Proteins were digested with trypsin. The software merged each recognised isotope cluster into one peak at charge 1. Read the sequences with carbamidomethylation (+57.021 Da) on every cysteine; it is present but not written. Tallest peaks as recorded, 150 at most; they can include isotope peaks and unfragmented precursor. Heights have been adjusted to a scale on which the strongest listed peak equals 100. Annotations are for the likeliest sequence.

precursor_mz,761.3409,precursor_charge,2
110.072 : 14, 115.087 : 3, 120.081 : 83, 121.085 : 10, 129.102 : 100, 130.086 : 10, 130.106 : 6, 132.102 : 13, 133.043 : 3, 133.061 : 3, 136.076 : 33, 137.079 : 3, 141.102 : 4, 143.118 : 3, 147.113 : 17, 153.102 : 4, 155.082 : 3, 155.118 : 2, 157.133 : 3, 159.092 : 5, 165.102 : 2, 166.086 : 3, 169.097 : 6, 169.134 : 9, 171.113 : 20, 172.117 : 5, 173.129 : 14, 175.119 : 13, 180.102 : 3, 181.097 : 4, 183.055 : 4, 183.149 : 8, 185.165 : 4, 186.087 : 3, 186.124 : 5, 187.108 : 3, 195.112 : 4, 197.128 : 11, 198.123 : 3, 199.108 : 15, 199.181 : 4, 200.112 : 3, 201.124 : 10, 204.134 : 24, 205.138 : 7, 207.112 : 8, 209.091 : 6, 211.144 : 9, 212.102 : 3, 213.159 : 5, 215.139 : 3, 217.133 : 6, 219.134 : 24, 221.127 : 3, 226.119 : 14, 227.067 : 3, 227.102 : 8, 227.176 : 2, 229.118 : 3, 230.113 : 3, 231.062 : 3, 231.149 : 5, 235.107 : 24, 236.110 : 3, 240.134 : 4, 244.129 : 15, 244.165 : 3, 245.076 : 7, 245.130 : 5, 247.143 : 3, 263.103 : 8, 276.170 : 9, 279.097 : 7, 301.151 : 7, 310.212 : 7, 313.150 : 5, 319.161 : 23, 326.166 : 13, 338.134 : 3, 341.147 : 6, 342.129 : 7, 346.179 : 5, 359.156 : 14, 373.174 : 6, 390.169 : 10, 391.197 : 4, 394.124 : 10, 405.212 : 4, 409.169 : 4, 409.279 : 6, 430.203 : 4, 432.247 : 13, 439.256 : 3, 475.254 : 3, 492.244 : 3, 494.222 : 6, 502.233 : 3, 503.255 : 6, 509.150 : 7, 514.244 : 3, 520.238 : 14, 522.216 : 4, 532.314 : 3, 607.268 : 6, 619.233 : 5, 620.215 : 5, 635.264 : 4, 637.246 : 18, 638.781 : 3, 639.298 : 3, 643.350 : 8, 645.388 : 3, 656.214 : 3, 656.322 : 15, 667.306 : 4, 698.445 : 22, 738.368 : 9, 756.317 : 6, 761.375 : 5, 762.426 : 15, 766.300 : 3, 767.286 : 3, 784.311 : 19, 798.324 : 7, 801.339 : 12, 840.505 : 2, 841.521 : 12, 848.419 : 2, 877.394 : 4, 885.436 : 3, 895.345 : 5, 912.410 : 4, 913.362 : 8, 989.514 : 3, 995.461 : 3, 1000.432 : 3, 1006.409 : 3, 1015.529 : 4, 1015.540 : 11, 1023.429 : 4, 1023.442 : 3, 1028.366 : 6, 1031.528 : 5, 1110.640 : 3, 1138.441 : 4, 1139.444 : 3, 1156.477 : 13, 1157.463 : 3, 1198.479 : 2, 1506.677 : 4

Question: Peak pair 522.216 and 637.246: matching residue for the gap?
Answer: The two peaks differ by 115.030; this matches aspartate (D), residue mass 115.027.

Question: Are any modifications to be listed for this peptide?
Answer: Nope.

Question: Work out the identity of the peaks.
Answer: y1 +L = 132.102; y2 +S = 219.134; y6 = 738.368; y7 +F = 885.436; b2 +KD = 244.129; b3 +D = 359.156; b4 +Y = 522.216; b5 +D = 637.246; b6 +F = 784.311; b7 +K = 912.410; b9 +ED = 1156.477; y2-H2O = 201.124; b2-H2O = 226.119; b2-NH3 = 227.102; b3-H2O = 341.147; b3-NH3 = 342.129; b5-H2O = 619.233; b5-NH3 = 620.215; b6-H2O = 766.300; b6-NH3 = 767.286; b8-H2O = 1023.442; a4 = 494.222; a6 = 756.317; KED internal = 373.174; DFK internal = 391.197; DDY internal = 394.124; FKE internal = 405.212; DDYD internal = 509.150; DFKE internal = 520.238; imm(F) = 120.081; imm(Y) = 136.076; imm(F) iso1 = 121.085; imm(Y) iso1 = 137.079; b2 iso1 = 245.130

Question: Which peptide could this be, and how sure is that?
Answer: KDDYDFKEDFSL (confidence 99%)

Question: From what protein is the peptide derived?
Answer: Guanine nucleotide-binding protein-like 3 homolog (LOC118281266, A0A2H1W0I7, Spodoptera frugiperda), residues 569 to 580; number of other genes with the same peptide: 1.